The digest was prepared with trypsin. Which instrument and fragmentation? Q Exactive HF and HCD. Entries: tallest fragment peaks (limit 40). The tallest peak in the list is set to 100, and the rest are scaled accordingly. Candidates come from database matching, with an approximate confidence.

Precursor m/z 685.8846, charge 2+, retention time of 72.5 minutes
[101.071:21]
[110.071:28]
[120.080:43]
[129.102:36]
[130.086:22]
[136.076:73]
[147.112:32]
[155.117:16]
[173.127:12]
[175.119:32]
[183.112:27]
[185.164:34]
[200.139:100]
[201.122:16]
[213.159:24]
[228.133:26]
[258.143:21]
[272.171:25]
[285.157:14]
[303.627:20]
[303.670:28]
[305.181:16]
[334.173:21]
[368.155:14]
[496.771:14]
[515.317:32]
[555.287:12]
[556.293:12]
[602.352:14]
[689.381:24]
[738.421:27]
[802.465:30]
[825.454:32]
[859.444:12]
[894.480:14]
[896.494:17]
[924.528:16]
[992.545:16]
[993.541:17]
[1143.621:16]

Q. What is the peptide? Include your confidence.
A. NIGNGIISSPLTGK [very strong, 99%]

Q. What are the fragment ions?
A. 147.11 y1, 305.18 y3, 515.32 y5, 602.35 y6, 689.38 y7, 802.47 y8, 228.13 b2, 285.16 b3, 129.10 y1-H2O, 130.09 y1-NH3, 200.14 a2

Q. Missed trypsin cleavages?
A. None.

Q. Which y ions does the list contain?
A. y1, y3, y5, y6, y7 and y8.

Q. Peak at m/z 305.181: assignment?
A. The ion y3 accounts for m/z 305.181: the last 3 residues (TGK), charge 1+.

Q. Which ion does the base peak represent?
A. m/z 200.139 is a2: the first 2 residues (NI), charge 1+, minus CO.